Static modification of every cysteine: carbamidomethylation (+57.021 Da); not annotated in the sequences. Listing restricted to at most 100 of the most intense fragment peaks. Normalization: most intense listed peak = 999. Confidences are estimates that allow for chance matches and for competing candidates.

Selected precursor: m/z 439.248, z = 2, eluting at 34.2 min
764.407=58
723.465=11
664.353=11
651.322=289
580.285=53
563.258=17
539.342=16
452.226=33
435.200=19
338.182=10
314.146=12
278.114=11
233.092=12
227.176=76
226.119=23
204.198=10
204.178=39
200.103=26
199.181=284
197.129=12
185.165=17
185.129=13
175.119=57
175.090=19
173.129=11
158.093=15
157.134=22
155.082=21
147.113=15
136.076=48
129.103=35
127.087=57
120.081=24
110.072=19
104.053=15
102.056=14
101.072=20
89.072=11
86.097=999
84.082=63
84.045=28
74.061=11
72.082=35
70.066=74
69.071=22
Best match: ILAQNYR [confident, 99%]
Modified residues: none | Explained intensity: 78% | Bonds covered: 6 of 6 | Precursor neutral mass: 876.481 Da | Order taken from the database: none
Annotated peaks:
  84.045 immonium Q-NH3
  86.097 immonium L/I
  101.072 immonium Q
  136.076 immonium Y
  157.134 internal LA-CO
  158.093 y1-NH3
  175.119 y1
  185.129 internal LA
  199.181 a2
  200.103 internal AQ
  227.176 b2
  278.114 internal NY
  314.146 internal AQN
  338.182 y2
  435.200 y3-NH3
  452.226 y3
  563.258 y4-NH3
  580.285 y4
  651.322 y5
  764.407 y6

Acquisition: Protein digestion was performed with trypsin. The mass spectrometer was Q Exactive.